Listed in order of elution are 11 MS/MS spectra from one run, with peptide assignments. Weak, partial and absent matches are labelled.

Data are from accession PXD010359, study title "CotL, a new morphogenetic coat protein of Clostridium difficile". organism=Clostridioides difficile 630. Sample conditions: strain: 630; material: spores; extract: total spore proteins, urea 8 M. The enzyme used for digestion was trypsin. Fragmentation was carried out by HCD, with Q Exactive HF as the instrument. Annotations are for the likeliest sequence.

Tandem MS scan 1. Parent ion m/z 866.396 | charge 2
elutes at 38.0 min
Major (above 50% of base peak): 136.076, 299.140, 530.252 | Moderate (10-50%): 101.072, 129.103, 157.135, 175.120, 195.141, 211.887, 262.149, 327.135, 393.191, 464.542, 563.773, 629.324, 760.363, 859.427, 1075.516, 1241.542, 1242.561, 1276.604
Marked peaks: 175.120 y1; 262.149 y2; 393.191 y3; 530.252 y4; 629.324 y5; 760.363 y6; 859.427 y7; 327.135 b2; 299.140 a2; 101.072 immonium Q; 136.076 immonium Y
Call: YYQSNNTVMVHMSR via the M+2 peak
Conf.: high, 98%
Theoretical neutral mass: 1728.7712 Da
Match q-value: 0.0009
Precursor neutral mass: 1730.777 Da (M+2 peak)

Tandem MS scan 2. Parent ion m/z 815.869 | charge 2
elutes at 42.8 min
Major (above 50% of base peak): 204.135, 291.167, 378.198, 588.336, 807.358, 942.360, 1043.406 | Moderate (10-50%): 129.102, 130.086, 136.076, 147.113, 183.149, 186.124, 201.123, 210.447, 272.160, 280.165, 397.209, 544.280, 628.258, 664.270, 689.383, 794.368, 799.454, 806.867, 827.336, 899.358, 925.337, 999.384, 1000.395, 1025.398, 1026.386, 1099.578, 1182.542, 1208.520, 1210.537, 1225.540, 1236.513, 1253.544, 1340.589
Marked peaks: 147.113 y1; 204.135 y2; 291.167 y3; 378.198 y4; 588.336 y6; 689.383 y7; 664.270 b5; 827.336 b6; 942.360 b7; 1043.406 b8; 1253.544 b10; 1340.589 b11; 129.102 y1-H2O; 130.086 y1-NH3; 186.124 y2-H2O; 925.337 b7-NH3; 1025.398 b8-H2O; 1026.386 b8-NH3; 1236.513 b10-NH3; 806.867 precursor-H2O^2; 807.358 precursor-NH3^2; 201.123 internal IS; 136.076 immonium Y
Call: [Carbamyl]-AYRDDYDTPISSGK
Conf.: medium, 70%
Lower-ranked matches: none of these [very low, 30%]
Precursor neutral mass: 1629.723 Da

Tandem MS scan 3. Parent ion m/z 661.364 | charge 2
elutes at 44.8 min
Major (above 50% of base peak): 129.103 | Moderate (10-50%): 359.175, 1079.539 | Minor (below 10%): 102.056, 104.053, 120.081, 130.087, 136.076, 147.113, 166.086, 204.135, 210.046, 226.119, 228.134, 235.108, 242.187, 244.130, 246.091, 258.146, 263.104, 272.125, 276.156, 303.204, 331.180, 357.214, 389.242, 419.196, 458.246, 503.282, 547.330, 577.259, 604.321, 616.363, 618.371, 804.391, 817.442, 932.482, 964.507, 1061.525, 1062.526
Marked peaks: 147.113 y1; 276.156 y2; 389.242 y3; 503.282 y4; 616.363 y5; 817.442 y7; 964.507 y8; 1079.539 y9; 604.321 y10^2; 242.187 b2; 357.214 b3; 932.482 b8; 129.103 y1-H2O; 130.087 y1-NH3; 258.146 y2-H2O; 1061.525 y9-H2O; 102.056 immonium E; 120.081 immonium F; 1062.526 y9-H2O M+1
Call: IKDFSNINLEK via the M+1 peak
Conf.: high, 99%
Theoretical neutral mass: 1319.7085 Da
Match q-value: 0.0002
Precursor neutral mass: 1320.713 Da (M+1 peak)

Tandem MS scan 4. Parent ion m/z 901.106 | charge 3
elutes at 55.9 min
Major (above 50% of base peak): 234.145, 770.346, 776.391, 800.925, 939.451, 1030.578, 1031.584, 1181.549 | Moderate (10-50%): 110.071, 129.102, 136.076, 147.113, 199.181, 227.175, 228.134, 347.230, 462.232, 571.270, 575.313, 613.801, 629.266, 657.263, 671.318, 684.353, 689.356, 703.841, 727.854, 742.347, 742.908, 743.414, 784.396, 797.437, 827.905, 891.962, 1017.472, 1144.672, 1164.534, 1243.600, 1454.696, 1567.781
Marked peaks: 147.113 y1; 234.145 y2; 462.232 y4; 575.313 y5; 689.356 y6; 776.391 y7; 939.451 y8; 1181.549 y10; 227.175 b2; 1243.600 b11; 703.841 b12^2; 129.102 y1-H2O; 1164.534 y10-NH3; 199.181 a2; 228.134 internal LN; 136.076 immonium Y
Call: ILNNTDKGC[Carbamidomethyl]INYINQYSNINNSK via the M+1 peak
Conf.: high, 98%
Theoretical neutral mass: 2699.2973 Da
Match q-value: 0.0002
Precursor neutral mass: 2700.296 Da (M+1 peak)

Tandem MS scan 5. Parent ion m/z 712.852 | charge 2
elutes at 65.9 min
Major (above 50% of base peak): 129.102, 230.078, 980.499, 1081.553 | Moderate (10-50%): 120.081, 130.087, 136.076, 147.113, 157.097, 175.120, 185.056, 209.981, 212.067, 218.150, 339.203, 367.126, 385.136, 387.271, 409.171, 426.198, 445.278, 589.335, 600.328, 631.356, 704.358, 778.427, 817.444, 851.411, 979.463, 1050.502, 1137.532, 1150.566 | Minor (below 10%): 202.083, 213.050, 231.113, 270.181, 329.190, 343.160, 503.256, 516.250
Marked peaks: 175.120 y1; 387.271 y3; 589.335 y5; 704.358 y6; 817.444 y7; 980.499 y8; 1081.553 y9; 230.078 b2; 343.160 b3; 212.067 b2-H2O; 213.050 b2-NH3; 426.198 b4-H2O; 202.083 a2; 136.076 immonium Y
Call: DNITYIDSDVIR via the M+1 peak
Conf.: fairly high, 90%
Theoretical neutral mass: 1422.6991 Da
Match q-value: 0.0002
Precursor neutral mass: 1423.689 Da (M+1 peak)

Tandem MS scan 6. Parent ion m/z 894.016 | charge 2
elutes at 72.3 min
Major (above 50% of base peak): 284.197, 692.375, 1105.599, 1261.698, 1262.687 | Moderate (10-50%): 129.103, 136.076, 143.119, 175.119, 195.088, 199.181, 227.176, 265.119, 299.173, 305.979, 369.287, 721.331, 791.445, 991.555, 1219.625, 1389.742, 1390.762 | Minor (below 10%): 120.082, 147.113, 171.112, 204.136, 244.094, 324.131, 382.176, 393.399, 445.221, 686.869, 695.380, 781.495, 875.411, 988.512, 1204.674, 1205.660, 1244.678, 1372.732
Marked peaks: 175.119 y1; 692.375 y5; 791.445 y6; 991.555 y8; 1105.599 y9; 1204.674 y10; 1261.698 y11; 1389.742 y12; 695.380 y12^2; 227.176 b2; 284.197 b3; 1244.678 y11-NH3; 1372.732 y12-NH3; 686.869 y12-NH3^2; 199.181 a2; 143.119 internal LG-CO; 171.112 internal LG; 299.173 internal GIQ; 136.076 immonium Y
Call: LLGIQGVNVTVPYKER via the M+1 peak
Conf.: high, 99%
Theoretical neutral mass: 1785.0149 Da
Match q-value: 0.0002
Precursor neutral mass: 1786.017 Da (M+1 peak)

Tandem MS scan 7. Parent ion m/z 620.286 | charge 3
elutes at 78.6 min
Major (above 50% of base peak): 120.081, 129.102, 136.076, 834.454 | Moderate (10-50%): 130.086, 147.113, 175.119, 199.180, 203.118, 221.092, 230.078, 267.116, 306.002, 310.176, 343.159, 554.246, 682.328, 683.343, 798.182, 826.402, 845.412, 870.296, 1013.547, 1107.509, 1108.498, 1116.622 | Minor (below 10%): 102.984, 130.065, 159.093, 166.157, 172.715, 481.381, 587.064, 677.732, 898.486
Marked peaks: 147.113 y1; 310.176 y2; 554.246 y4; 682.328 y5; 845.412 y6; 1107.509 y8; 129.102 y1-H2O; 130.086 y1-NH3; 267.116 a2; 230.078 internal ND; 120.081 immonium F; 136.076 immonium Y
Call: M[Oxidation]FNDIIDFYKDEYK via the M+2 peak
Conf.: fairly high, 90%
Theoretical neutral mass: 1855.8339 Da
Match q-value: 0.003
Precursor neutral mass: 1857.836 Da (M+2 peak)

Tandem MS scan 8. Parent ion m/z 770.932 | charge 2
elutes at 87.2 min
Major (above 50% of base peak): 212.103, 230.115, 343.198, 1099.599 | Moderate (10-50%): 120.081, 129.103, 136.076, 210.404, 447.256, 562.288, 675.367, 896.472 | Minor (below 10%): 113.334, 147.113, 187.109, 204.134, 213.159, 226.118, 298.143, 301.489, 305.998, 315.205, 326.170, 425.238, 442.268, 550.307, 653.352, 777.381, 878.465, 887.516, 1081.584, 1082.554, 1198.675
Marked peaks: 147.113 y1; 204.134 y2; 447.256 y4; 562.288 y5; 675.367 y6; 887.516 y8; 1099.599 y10; 550.307 y10^2; 1198.675 y11; 230.115 b2; 343.198 b3; 442.268 b4; 129.103 y1-H2O; 187.109 y2-NH3; 1081.584 y10-H2O; 212.103 b2-H2O; 315.205 a3; 213.159 internal VL; 326.170 internal PDL; 425.238 internal LVPD; 653.352 internal PDLVLD
Call: [Carbamyl]-SVLVPDLVLDKDGK
Conf.: fairly high, 85%
Lower-ranked matches: none of these [very low, 15%]
Theoretical neutral mass: 1539.8508 Da
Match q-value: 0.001
Precursor neutral mass: 1539.849 Da

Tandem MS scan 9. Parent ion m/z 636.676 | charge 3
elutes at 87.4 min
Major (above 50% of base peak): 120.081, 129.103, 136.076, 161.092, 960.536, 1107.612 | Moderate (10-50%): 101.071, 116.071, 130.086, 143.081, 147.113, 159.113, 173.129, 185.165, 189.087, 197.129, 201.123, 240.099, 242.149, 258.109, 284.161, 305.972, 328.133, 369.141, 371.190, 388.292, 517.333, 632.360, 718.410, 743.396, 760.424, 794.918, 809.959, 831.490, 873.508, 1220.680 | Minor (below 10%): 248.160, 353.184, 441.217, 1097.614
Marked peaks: 147.113 y1; 388.292 y3; 517.333 y4; 632.360 y5; 760.424 y6; 873.508 y7; 960.536 y8; 1107.612 y9; 1220.680 y10; 189.087 b2; 129.103 y1-H2O; 130.086 y1-NH3; 743.396 y6-NH3; 794.918 y13-NH3^2; 284.161 b3-H2O; 161.092 a2; 173.129 internal SL-CO; 201.123 internal SL; 240.099 internal QE-H2O; 242.149 internal LQ; 258.109 internal QE; 101.071 immonium Q; 120.081 immonium F
Call: TSLQEQLFSLQDELKK via the M+1 peak
Conf.: high, 99%
Theoretical neutral mass: 1906.0048 Da
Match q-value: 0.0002
Precursor neutral mass: 1907.006 Da (M+1 peak)

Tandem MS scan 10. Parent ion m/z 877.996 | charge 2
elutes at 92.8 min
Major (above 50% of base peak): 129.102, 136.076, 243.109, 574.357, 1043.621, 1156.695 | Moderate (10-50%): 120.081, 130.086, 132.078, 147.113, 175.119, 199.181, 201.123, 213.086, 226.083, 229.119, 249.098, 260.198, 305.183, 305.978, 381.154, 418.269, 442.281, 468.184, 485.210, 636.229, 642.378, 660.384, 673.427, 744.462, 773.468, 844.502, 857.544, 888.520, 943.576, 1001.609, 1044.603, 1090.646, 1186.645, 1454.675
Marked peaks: 147.113 y1; 305.183 y3; 418.269 y4; 574.357 y6; 673.427 y7; 744.462 y8; 857.544 y9; 1043.621 y11; 1156.695 y12; 243.109 b2; 485.210 b4; 129.102 y1-H2O; 130.086 y1-NH3; 226.083 b2-NH3; 468.184 b4-NH3; 201.123 internal ID-CO; 229.119 internal ID
Call: NQNQLIDALAVGVLASK via the M+1 peak
Conf.: high, 99%
Theoretical neutral mass: 1752.9734 Da
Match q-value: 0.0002
Precursor neutral mass: 1753.977 Da (M+1 peak)

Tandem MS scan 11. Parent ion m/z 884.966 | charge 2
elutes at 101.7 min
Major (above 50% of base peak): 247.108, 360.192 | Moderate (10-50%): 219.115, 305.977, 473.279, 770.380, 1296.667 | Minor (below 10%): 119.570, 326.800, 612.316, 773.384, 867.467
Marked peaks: 612.316 y5; 770.380 y7; 1296.667 y12; 247.108 b2; 360.192 b3; 473.279 b4; 773.384 b7; 219.115 a2
Call: [Delta:H(2)C(2)]-YGLLGENILGTGFNFK
Conf.: low, 40%
Lower-ranked matches: none of these [low, 60%]
Precursor neutral mass: 1767.917 Da